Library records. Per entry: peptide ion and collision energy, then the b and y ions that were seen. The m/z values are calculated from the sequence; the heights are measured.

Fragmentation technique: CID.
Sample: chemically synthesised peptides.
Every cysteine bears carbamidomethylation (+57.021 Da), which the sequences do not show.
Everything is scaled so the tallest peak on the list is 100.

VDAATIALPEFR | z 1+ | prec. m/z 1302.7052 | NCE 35
548.283|3 = y4; 732.404|1 = y6; 845.488|1 = y7; 1017.573|1 = y9;
1088.610|100 = y10

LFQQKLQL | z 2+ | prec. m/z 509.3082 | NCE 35
260.160|10 = y2; 261.160|32 = b2; 373.245|7 = y3; 379.232|47 = y6^2+;
379.732|16 = b6^2+; 389.218|18 = b3; 443.761|100 = b7^2+; 452.766|30 = y7^2+;
501.340|73 = y4; 517.277|8 = b4; 629.398|34 = y5; 645.372|7 = b5;
757.457|68 = y6; 758.456|48 = b6; 886.515|13 = b7; 904.525|4 = y7

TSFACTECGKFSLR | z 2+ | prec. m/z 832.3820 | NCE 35
288.203|6 = y2; 336.155|7 = b3; 375.235|19 = y3; 407.193|9 = b4;
434.229|2 = y7^2+; 522.303|47 = y4; 549.274|7 = y9^2+; 567.223|3 = b5;
629.289|38 = y10^2+; 650.398|12 = y5; 664.808|60 = y11^2+; 668.271|4 = b6;
688.784|5 = b12^2+; 707.420|38 = y6; 738.342|100 = y12^2+; 745.326|3 = b13^2+;
781.858|24 = y13^2+; 797.313|5 = b7; 867.451|69 = y7; 957.344|6 = b8;
996.493|48 = y8; 1014.366|2 = b9; 1097.541|72 = y9; 1142.460|10 = b10;
1257.571|50 = y10; 1289.529|13 = b11; 1328.609|24 = y11; 1376.561|4 = b12;
1475.677|3 = y12; 1489.645|14 = b13

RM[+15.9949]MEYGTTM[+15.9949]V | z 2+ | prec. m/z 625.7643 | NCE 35
265.122|27 = y2; 366.169|24 = y3; 435.184|4 = b3; 467.217|8 = y4;
493.707|6 = b8^2+; 524.238|14 = y5; 564.227|37 = b4; 567.225|100 = b9^2+;
687.302|31 = y6; 727.290|39 = b5; 784.312|14 = b6; 816.344|4 = y7;
885.359|43 = b7; 986.407|57 = b8; 1133.442|4 = b9

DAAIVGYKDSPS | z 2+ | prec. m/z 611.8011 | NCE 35
187.071|6 = b2; 203.103|13 = y2; 258.108|28 = b3; 290.135|2 = y3;
371.193|45 = b4; 405.162|1 = y4; 426.709|3 = y8^2+; 467.237|1 = b9^2+;
470.261|48 = b5; 483.251|4 = y9^2+; 510.753|3 = b10^2+; 518.769|13 = y10^2+;
527.282|21 = b6; 533.257|19 = y5; 554.288|23 = y11^2+; 559.280|12 = b11^2+;
690.346|12 = b7; 696.320|23 = y6; 753.341|94 = y7; 818.441|4 = b8;
852.410|100 = y8; 933.468|4 = b9; 965.494|10 = y9; 1020.500|36 = b10;
1036.531|2 = y10

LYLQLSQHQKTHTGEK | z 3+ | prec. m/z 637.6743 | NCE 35
277.155|10 = b2; 390.239|2 = b3; 434.225|2 = y4; 518.297|2 = b4;
533.275|3 = y9^2+; 571.283|2 = y5; 597.305|2 = y10^2+; 620.346|3 = b10^2+;
631.381|2 = b5; 672.331|2 = y6; 697.363|25 = y12^2+; 761.392|23 = y13^2+;
800.426|4 = y7; 817.934|100 = y14^2+; 882.955|7 = b15^2+; 899.466|8 = y15^2+

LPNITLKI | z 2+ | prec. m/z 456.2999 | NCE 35
132.102|2 = y1; 211.144|10 = b2; 260.197|5 = y2; 325.187|15 = b3;
351.231|3 = y6^2+; 373.281|3 = y3; 390.753|11 = b7^2+; 399.758|100 = y7^2+;
438.271|18 = b4; 474.329|11 = y4; 539.319|4 = b5; 587.413|4 = y5;
652.403|16 = b6; 701.456|16 = y6; 780.498|14 = b7; 798.508|16 = y7